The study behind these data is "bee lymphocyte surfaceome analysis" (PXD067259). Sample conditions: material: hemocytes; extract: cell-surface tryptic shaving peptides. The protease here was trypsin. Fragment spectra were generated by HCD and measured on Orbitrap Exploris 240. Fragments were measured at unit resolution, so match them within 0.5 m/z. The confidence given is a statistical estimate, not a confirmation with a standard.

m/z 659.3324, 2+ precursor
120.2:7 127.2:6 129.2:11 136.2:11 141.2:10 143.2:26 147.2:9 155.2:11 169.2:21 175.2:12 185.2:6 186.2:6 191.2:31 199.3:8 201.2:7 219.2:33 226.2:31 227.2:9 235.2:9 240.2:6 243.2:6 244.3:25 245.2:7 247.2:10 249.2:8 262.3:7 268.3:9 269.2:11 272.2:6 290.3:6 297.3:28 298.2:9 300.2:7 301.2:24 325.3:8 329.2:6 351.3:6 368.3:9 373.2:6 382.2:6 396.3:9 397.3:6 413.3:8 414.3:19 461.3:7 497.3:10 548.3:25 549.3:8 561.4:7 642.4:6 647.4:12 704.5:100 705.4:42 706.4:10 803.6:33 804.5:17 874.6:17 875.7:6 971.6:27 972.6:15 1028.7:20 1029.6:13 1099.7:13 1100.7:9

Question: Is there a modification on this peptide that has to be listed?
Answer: No, nothing to report.

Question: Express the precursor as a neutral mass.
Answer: 1316.650 Da, i.e. (m/z − 1.00728) × 2.

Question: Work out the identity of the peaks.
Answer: 175.2 -> y1, 191.2 -> a2, 201.2 -> b2-H2O, 219.2 -> b2, 244.3 -> y2-H2O, 272.2 -> b3-H2O, 290.3 -> b3, 329.2 -> b4-H2O, 373.2 -> y3-NH3, 461.3 -> y4, 497.3 -> b6-H2O, 548.3 -> y5, 549.3 -> y5 iso1, 647.4 -> y6, 704.5 -> y7, 705.4 -> y7 iso1, 803.6 -> y8, 804.5 -> y8 iso1, 874.6 -> y9, 875.7 -> y9 iso1, 971.6 -> y10, 972.6 -> y10 iso1, 1028.7 -> y11, 1029.6 -> y11 iso1, 1099.7 -> y12, 1100.7 -> y12 iso1

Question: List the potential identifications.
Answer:
#1 SMAGPAVGVSAQSR, probability 99%

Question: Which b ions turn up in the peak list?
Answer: b2 and b3.

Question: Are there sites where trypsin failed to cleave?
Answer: No.

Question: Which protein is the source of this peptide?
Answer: Polyadenylate-binding protein (LOC412602, A0A7M7LMV6), residues 497 to 510.

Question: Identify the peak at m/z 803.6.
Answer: m/z 803.6 is due to y8, that is, the last 8 residues (VGVSAQSR), charge 1+.